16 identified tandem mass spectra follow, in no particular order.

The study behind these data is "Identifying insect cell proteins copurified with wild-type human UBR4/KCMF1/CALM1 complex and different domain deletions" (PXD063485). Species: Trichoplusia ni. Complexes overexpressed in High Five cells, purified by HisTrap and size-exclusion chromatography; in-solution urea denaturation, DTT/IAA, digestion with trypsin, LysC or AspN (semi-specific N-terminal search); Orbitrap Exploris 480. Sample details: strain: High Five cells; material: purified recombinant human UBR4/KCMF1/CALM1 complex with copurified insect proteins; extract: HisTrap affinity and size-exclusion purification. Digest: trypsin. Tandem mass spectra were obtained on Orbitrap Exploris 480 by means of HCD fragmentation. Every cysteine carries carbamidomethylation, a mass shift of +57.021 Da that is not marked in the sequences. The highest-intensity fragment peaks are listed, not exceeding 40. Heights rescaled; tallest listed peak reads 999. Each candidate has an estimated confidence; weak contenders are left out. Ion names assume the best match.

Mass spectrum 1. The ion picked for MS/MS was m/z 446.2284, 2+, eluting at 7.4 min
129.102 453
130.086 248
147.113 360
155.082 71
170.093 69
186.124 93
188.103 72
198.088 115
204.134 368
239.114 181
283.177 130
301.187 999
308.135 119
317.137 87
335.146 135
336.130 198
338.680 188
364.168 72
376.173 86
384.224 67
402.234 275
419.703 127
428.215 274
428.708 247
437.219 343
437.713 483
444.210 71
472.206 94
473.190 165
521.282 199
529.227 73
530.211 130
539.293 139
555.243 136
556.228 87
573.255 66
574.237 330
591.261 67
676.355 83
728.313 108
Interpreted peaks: y1 +K = 147.113; y2 +G = 204.134; y3 +P = 301.187; y4 +T = 402.234; y5 +H = 539.293; y6 +H = 676.355; y6^2 = 338.680; b5 = 591.261; y1-18 = 129.102; y1-17 = 130.086; y2-18 = 186.124; y3-18 = 283.177; y4-18 = 384.224; y5-18 = 521.282; b2-18 = 198.088; b3-18 = 335.146; b3-17 = 336.130; b4-18 = 472.206; b4-17 = 473.190; b5-18 = 573.255; b5-17 = 574.237; b7-17 = 728.313; b7-18^2 = 364.168; a2 = 188.103; p-18^2 = 437.219; p-17^2 = 437.713; PG internal = 155.082; HT internal = 239.114; HHT internal = 376.173
Top candidate: QSHHTPGK
How sure: 90%
Mods: none | Formula: C37H58N14O12 | Monoisotopic mass: 890.4359 Da | Bonds covered: 6 of 7 | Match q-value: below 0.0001 | Neutral mass: 890.442 Da

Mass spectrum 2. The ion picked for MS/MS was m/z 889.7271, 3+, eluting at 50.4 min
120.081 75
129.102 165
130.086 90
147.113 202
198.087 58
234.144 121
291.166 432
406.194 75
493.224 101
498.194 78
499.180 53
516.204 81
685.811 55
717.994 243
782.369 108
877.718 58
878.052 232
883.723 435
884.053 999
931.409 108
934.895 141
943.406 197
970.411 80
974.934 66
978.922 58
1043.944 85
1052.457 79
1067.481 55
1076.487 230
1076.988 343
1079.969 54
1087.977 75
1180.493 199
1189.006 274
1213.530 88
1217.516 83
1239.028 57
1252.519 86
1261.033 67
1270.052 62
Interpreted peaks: y1 +K = 147.113; y2 +S = 234.144; y3 +G = 291.166; y4 +D = 406.194; y5 +S = 493.224; y8 +AFA = 782.369; y19^2 = 1076.487; y23^2 = 1270.052; b5 = 516.204; b10 = 1213.530; b16^2 = 943.406; b17^2 +A = 978.922; b18^2 +F = 1052.457; b19^2 +A = 1087.977; b21^2 +SD = 1189.006; b22^2 +G = 1217.516; b23^2 +S = 1261.033; y1-18 = 129.102; y1-17 = 130.086; y18-17^2 = 974.934; y19-18^2 = 1067.481; b5-18 = 498.194; b5-17 = 499.180; b16-17^2 = 934.895; b17-17^2 = 970.411; b18-17^2 = 1043.944; b21-17^2 = 1180.493; b23-17^2 = 1252.519; p-18^3 = 883.723; p-17^3 = 884.053; imm(F) = 120.081; y19^2 iso1 = 1076.988
Top candidate: QNSADWPERERSAENDAFASDGSK
How sure: 90%
Mods: none | Formula: C109H163N35O44 | Monoisotopic mass: 2666.1593 Da | Bonds covered: 11 of 23 | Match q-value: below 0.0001 | Neutral mass: 2666.159 Da

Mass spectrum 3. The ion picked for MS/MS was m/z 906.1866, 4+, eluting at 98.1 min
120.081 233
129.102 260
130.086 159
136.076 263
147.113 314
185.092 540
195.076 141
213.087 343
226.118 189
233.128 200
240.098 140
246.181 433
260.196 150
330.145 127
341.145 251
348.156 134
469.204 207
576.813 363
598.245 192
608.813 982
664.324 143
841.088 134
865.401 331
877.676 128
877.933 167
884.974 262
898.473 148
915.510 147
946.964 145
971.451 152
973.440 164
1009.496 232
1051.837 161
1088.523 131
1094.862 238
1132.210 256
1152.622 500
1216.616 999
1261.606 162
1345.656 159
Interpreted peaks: y1 +K = 147.113; y2 +V = 246.181; y8 = 915.510; y11 +PGM[Oxidation] = 1216.616; y11^2 = 608.813; y12 +E = 1345.656; y17^2 = 946.964; y23^3 = 841.088; y28^3 = 1051.837; b2 +DP = 213.087; b3 +Q = 341.145; b4 +Q = 469.204; b5 +E = 598.245; b15^2 = 865.401; y1-18 = 129.102; y1-17 = 130.086; y8-17 = 898.473; y11-64 = 1152.622; y11-64^2 = 576.813; y12-18^2 = 664.324; b2-18 = 195.076; a2 = 185.092; PQ internal = 226.118; PYS-18 internal = 330.145; PYS internal = 348.156; imm(F) = 120.081; imm(Y) = 136.076
Top candidate: DPQQEDFLQGRMLGNPYSSLEPGM[Oxidation]GPLMRDVK
How sure: 85%
Mods: oxidation on M24 | Formula: C155H245N43O51S3 | Monoisotopic mass: 3620.7062 Da | Bonds covered: 11 of 31 | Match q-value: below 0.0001 | Neutral mass: 3620.717 Da

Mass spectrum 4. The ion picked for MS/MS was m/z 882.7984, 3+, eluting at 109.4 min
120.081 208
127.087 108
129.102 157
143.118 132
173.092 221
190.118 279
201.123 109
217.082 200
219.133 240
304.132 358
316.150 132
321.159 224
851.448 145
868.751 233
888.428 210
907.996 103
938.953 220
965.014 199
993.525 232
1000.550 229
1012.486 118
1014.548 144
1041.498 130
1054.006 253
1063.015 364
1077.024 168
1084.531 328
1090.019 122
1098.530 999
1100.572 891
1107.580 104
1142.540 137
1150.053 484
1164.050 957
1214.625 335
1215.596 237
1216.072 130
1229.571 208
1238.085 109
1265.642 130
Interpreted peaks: y2 +TV = 219.133; b16^2 = 851.448; b17^2 +I = 907.996; b18^2 +N = 965.014; b19^2 +V = 1014.548; b21^2 +GD = 1100.572; b23^2 +ID = 1214.625; y2-18 = 201.123; y3-18 = 316.150; y24-17^2 = 1265.642; imm(F) = 120.081
Top candidate: VDARILGFSVTAAEDRINVGDIDTV
How sure: 90%
Mods: none | Formula: C114H188N32O40 | Monoisotopic mass: 2645.3661 Da | Bonds covered: 6 of 24 | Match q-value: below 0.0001 | Neutral mass: 2645.373 Da

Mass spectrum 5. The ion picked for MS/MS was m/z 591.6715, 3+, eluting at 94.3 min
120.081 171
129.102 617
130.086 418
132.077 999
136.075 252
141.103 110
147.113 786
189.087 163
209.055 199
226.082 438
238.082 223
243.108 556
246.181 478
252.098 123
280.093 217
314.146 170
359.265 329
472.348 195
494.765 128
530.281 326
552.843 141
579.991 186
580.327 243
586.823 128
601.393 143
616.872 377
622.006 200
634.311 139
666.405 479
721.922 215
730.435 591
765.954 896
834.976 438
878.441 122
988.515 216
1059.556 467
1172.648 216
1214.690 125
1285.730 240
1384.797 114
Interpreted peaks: y1 +K = 147.113; y2 +V = 246.181; y3 +L = 359.265; y4 +I = 472.348; y5 +E = 601.393; y9^2 = 552.843; y10^2 +Q = 616.872; y11^2 +V = 666.405; y12^2 +Q = 730.435; y13^2 +A = 765.954; b2 +NQ = 243.108; b3 +A = 314.146; y1-18 = 129.102; y1-17 = 130.086; y12-17^2 = 721.922; b2-17 = 226.082; imm(F) = 120.081
Top candidate: NQAQVQRSFLEILVK
How sure: 99%
Mods: none | Formula: C79H133N23O23 | Monoisotopic mass: 1771.9945 Da | Bonds covered: 10 of 14 | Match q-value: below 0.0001 | Neutral mass: 1771.993 Da

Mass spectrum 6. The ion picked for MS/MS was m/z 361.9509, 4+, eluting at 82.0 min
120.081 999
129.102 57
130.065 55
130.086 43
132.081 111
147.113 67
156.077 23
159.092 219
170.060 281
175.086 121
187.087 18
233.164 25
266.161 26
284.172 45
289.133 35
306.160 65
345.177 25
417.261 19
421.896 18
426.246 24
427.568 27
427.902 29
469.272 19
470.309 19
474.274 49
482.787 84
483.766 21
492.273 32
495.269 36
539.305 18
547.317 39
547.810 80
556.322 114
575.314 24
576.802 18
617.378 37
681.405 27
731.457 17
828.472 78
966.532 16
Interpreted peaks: y1 +K = 147.113; y2 +H = 284.172; y4 +PN = 495.269; y7^2 +RLS = 426.246; y8^2 +I = 482.787; y9^2 +F = 556.322; y1-18 = 129.102; y1-17 = 130.086; y2-18 = 266.161; y8-17^2 = 474.274; y9-18^2 = 547.317; y9-17^2 = 547.810; a2 = 306.160; FIR internal = 417.261; IRLS internal = 470.309; imm(F) = 120.081; imm(W) = 159.092
Top candidate: FWFIRLSPNHK
How sure: 98%
Mods: none | Formula: C71H101N19O14 | Monoisotopic mass: 1443.7775 Da | Bonds covered: 6 of 10 | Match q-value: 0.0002 | Neutral mass: 1443.774 Da

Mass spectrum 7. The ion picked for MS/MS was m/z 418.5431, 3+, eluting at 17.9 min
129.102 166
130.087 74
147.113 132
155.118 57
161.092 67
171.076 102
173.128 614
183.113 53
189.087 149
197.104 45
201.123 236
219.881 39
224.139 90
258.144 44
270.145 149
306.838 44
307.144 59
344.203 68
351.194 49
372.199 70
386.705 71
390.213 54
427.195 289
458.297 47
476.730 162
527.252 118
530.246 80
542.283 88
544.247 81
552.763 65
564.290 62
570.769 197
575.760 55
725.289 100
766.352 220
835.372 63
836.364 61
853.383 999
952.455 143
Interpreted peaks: y1 +K = 147.113; y2 +C = 307.144; y4 +RT = 564.290; y6 +SD = 766.352; y7 +S = 853.383; y7^2 = 427.195; y8 +V = 952.455; y8^2 = 476.730; y9^2 +T = 527.252; y10^2 +S = 570.769; b2 +LS = 201.123; y1-18 = 129.102; y1-17 = 130.087; y7-18 = 835.372; y7-17 = 836.364; b2-18 = 183.113; a2 = 173.128; ST-28 internal = 161.092; ST-18 internal = 171.076; ST internal = 189.087
Top candidate: LSTVSSDRTCK
How sure: 99%
Mods: only the fixed ones | Formula: C49H88N16O20S | Monoisotopic mass: 1252.6082 Da | Bonds covered: 8 of 10 | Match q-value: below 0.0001 | Neutral mass: 1252.607 Da

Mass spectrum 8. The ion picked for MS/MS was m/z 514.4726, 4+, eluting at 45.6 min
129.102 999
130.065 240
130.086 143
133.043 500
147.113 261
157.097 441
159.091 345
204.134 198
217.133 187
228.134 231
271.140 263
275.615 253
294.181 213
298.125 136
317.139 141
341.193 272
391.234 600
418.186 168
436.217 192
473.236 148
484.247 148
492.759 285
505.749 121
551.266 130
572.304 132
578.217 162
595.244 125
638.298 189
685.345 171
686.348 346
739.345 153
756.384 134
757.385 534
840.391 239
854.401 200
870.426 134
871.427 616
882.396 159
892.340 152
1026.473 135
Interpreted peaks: y1 +K = 147.113; y2 +F = 294.181; y3 +P = 391.234; y4 +C = 551.266; y5 +S = 638.298; y6 +T = 739.345; y7 +T = 840.391; y8 +W = 1026.473; b2 +CR = 317.139; b3 +T = 418.186; b4 +C = 578.217; b7 +QGE = 892.340; y1-18 = 129.102; y1-17 = 130.086; a1 = 133.043; imm(W) = 159.091
Top candidate: CRTCQGEHWTTSCPFK
How sure: 99%
Mods: only the fixed ones | Formula: C85H127N27O27S3 | Monoisotopic mass: 2053.8557 Da | Bonds covered: 12 of 15 | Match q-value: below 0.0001 | Neutral mass: 2053.861 Da

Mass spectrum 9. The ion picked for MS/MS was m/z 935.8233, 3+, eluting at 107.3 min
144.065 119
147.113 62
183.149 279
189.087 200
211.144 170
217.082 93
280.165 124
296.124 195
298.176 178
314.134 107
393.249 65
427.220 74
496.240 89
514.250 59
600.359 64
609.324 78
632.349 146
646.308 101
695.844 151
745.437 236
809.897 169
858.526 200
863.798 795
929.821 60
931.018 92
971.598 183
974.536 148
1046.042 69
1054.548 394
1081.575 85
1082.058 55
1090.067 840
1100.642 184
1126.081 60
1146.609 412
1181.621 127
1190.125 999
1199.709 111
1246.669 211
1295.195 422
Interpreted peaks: y1 +K = 147.113; y6 = 632.349; y7 +L = 745.437; y9 +LI = 971.598; y10 +E = 1100.642; y11 +V = 1199.709; y11^2 = 600.359; y17^2 = 931.018; y18^2 +S = 974.536; y19^2 +C = 1054.548; y20^2 +A = 1090.067; y21^2 +L = 1146.609; y22^2 +S = 1190.125; y23^2 +L = 1246.669; y24^2 +P = 1295.195; y24^3 = 863.798; b2 +DT = 217.082; b3 +P = 314.134; b4 +L = 427.220; b5 +S = 514.250; y19-17^2 = 1046.042; y22-17^2 = 1181.621; b3-18 = 296.124; b5-18 = 496.240; b6-18 = 609.324; a2 = 189.087; p-18^3 = 929.821; PL-28 internal = 183.149; PL internal = 211.144; PLS-18 internal = 280.165; PLS internal = 298.176
Top candidate: DTPLSLACSGGRYEVVELILSRGANK
How sure: 99%
Mods: only the fixed ones | Formula: C120H201N35O40S | Monoisotopic mass: 2804.4491 Da | Bonds covered: 14 of 25 | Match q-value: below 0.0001 | Neutral mass: 2804.448 Da

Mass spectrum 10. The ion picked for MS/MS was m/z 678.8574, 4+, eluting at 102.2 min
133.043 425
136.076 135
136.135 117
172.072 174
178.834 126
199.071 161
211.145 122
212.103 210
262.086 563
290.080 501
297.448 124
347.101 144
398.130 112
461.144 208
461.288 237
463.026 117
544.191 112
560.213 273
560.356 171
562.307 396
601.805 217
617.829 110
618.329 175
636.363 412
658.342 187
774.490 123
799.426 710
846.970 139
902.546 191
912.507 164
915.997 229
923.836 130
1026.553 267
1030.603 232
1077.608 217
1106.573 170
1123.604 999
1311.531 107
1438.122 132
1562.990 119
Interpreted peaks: y4 = 636.363; y5 +Y = 799.426; y6 +L = 912.507; y7 +N = 1026.553; y8 +P = 1123.604; y8^2 = 562.307; y13^2 = 846.970; b2 +CE = 290.080; b3 +G = 347.101; b4 +N = 461.144; b5 +V = 560.213; y8-17 = 1106.573; y9-17^2 = 617.829; b11-18^2 = 601.805; b12-18^2 = 658.342; a1 = 133.043; a2 = 262.086; GN internal = 172.072; PL internal = 211.145; PN internal = 212.103; PLIH internal = 461.288; PLIHV internal = 560.356; imm(Y) = 136.076
Top candidate: CEGNVPLIHVTLQQPNLYFWRK
How sure: 90%
Mods: only the fixed ones | Formula: C125H190N34O32S | Monoisotopic mass: 2711.4006 Da | Bonds covered: 10 of 21 | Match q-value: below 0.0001 | Neutral mass: 2711.400 Da

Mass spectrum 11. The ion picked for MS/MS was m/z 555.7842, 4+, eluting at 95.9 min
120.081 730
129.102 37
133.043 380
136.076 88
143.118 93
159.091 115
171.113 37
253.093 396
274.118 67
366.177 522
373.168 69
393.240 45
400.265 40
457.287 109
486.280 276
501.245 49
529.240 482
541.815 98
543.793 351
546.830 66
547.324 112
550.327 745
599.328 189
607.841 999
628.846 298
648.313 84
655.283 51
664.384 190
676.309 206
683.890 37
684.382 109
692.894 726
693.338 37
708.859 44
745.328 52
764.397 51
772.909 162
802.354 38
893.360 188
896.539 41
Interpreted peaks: y6^2 = 400.265; y7^2 +N = 457.287; y8^2 +W = 550.327; y9^2 +D = 607.841; y10^2 +L = 664.384; y11^2 +G = 692.894; y12^2 +C = 772.909; b2 +DH = 253.093; b3 +I = 366.177; b4 +Y = 529.240; b5 +F = 676.309; b7 +CG = 893.360; y1-18 = 129.102; y7-17 = 896.539; y8-17^2 = 541.815; y9-17^2 = 599.328; y11-18^2 = 683.890; y11-17^2 = 684.382; y12-17^2 = 764.397; a4 = 501.245; a5 = 648.313; GL-28 internal = 143.118; GL internal = 171.113; imm(F) = 120.081; imm(C(cam)) = 133.043; imm(Y) = 136.076; imm(W) = 159.091
Top candidate: DHIYFCGLDWNNLLRRK
How sure: 99%
Mods: only the fixed ones | Formula: C100H150N30O26S | Monoisotopic mass: 2219.1058 Da | Bonds covered: 10 of 16 | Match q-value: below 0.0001 | Neutral mass: 2219.108 Da

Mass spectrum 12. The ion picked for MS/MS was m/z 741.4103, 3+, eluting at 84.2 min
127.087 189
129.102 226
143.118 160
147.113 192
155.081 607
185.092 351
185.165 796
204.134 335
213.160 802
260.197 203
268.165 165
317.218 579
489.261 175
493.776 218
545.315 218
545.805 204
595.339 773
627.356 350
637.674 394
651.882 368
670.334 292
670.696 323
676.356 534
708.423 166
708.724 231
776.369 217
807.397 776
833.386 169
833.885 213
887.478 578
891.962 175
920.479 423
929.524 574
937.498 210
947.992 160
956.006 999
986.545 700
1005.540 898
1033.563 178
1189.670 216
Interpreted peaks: y1 +K = 147.113; y4 +QNR = 545.315; y5 +M = 676.356; y6 +M = 807.397; y7 +L = 920.479; y8 +I = 1033.563; y14^2 = 887.478; y15^2 +H = 956.006; y15^3 = 637.674; y16^2 +V = 1005.540; y16^3 = 670.696; b2 +VL = 213.160; b10 = 1189.670; b10^2 = 595.339; b11^2 +I = 651.882; b12^2 +L = 708.423; y1-18 = 129.102; b8-18 = 929.524; a2 = 185.165
Top candidate: VLVHNVRELEILMMQNRK
How sure: 99%
Mods: none | Formula: C96H168N30O26S2 | Monoisotopic mass: 2221.2187 Da | Bonds covered: 9 of 17 | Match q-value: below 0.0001 | Neutral mass: 2221.209 Da

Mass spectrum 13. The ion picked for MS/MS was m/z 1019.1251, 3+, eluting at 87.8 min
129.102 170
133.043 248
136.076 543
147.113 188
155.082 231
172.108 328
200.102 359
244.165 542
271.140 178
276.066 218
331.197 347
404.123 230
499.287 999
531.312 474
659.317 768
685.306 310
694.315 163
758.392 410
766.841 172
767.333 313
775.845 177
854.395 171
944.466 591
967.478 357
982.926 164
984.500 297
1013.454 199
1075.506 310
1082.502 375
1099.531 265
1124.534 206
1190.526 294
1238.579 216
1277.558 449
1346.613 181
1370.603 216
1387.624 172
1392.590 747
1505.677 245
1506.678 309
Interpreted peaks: y1 +K = 147.113; y2 +P = 244.165; y3 +S = 331.197; y5 +PA = 499.287; y6 +C = 659.317; y7 +V = 758.392; y8 +W = 944.466; y9 +M = 1075.506; y10 +D = 1190.526; y11 +S = 1277.558; y12 +D = 1392.590; y13 +I = 1505.677; b2 +QA = 200.102; b3 +A = 271.140; b9 = 984.500; b10 +D = 1099.531; b12 +CQ = 1387.624; b12^2 = 694.315; b13^2 +Y = 775.845; y1-18 = 129.102; b8-17 = 854.395; b9-17 = 967.478; b10-17 = 1082.502; b12-17 = 1370.603; b12-18^2 = 685.306; b13-18^2 = 766.841; b13-17^2 = 767.333; a2 = 172.108; p-17^3 = 1013.454; DC internal = 276.066; DCQ internal = 404.123; imm(C(cam)) = 133.043; imm(Y) = 136.076; y13 iso1 = 1506.678
Top candidate: QAACNGRIIDCQYIDSDMWVCPASPK
How sure: 99%
Mods: only the fixed ones | Formula: C128H199N37O42S4 | Monoisotopic mass: 3054.3456 Da | Bonds covered: 17 of 25 | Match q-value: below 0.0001 | Neutral mass: 3054.353 Da

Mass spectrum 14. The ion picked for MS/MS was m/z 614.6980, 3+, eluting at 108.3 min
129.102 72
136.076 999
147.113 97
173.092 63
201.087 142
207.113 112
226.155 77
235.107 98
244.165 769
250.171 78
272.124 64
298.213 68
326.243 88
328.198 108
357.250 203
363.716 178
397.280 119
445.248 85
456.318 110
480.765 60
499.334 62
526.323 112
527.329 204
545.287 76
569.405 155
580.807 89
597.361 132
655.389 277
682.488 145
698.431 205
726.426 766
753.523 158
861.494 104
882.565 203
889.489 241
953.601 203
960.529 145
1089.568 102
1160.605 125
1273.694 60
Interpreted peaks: y1 +K = 147.113; y2 +P = 244.165; y3 +I = 357.250; y4 +V = 456.318; y5 +L = 569.405; y6 +L = 682.488; y7 +A = 753.523; y8 +E = 882.565; y9 +A = 953.601; b5 = 527.329; b6 +Q = 655.389; b6^2 = 328.198; b7 +A = 726.426; b7^2 = 363.716; b8 +Y = 889.489; b8^2 = 445.248; b9 +A = 960.529; b9^2 = 480.765; b10 +E = 1089.568; b10^2 = 545.287; b11 +A = 1160.605; b11^2 = 580.807; b12 +L = 1273.694; y1-18 = 129.102; y2-18 = 226.155; a5 = 499.334; a7 = 698.431; a8 = 861.494; AE-28 internal = 173.092; AE internal = 201.087; AY-28 internal = 207.113; AY internal = 235.107; AEA internal = 272.124; ALL internal = 298.213; LLV internal = 326.243; ALLV internal = 397.280; imm(Y) = 136.076
Top candidate: SRLGIQAYAEALLVIPK
How sure: 99%
Mods: none | Formula: C85H144N22O23 | Monoisotopic mass: 1841.0775 Da | Bonds covered: 12 of 16 | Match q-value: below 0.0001 | Neutral mass: 1841.072 Da

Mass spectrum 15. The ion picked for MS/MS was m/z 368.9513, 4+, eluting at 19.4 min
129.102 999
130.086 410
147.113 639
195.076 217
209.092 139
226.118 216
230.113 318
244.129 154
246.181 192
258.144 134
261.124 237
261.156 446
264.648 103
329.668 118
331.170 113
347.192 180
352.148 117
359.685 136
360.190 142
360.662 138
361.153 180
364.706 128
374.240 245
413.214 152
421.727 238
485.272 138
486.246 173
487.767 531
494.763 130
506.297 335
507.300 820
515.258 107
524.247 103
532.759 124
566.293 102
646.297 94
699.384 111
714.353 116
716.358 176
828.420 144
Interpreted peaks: y1 +K = 147.113; y2 +N = 261.156; y3 +L = 374.240; b4^2 = 264.648; b6^2 +IS = 364.706; b7^2 +N = 421.727; b8^2 +E = 486.246; y1-18 = 129.102; y1-17 = 130.086; y2-17 = 244.129; y4-17 = 485.272; b2-17 = 226.118; b7-17^2 = 413.214
Top candidate: KNERISNEQLNK
How sure: 99%
Mods: none | Formula: C60H105N21O22 | Monoisotopic mass: 1471.7743 Da | Bonds covered: 7 of 11 | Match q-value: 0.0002 | Neutral mass: 1471.776 Da

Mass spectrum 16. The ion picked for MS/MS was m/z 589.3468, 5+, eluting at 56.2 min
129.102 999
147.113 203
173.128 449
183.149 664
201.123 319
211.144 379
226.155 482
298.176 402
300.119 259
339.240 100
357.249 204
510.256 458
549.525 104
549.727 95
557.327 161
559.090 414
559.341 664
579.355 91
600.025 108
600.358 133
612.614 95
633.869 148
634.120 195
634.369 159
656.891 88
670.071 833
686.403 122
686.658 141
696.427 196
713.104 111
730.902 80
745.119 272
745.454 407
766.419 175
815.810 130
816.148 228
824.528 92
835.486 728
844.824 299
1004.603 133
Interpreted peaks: y1 +K = 147.113; y3 +PI = 357.249; y6 +PIE = 696.427; y7 +K = 824.528; y10^2 +PHV = 579.355; y15^2 = 835.486; y15^3 = 557.327; y16^3 +K = 600.025; y18^2 +PI = 1004.603; y18^3 = 670.071; y20^3 +PK = 745.119; y22^3 +PD = 815.810; y23^3 +S = 844.824; b2 +LS = 201.123; b3 +P = 298.176; y1-18 = 129.102; y3-18 = 339.240; a2 = 173.128; PI-28 internal = 183.149; PI internal = 211.144; PK internal = 226.155; SPD internal = 300.119; PISPD internal = 510.256; y16^3 iso1 = 600.358; y20^3 iso1 = 745.454; y22^3 iso1 = 816.148
Top candidate: LSPISPDPKPIKPETGKPHVKPIEPIK
How sure: 99%
Mods: none | Formula: C137H228N34O37 | Monoisotopic mass: 2941.7005 Da | Bonds covered: 13 of 26 | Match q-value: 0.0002 | Neutral mass: 2941.698 Da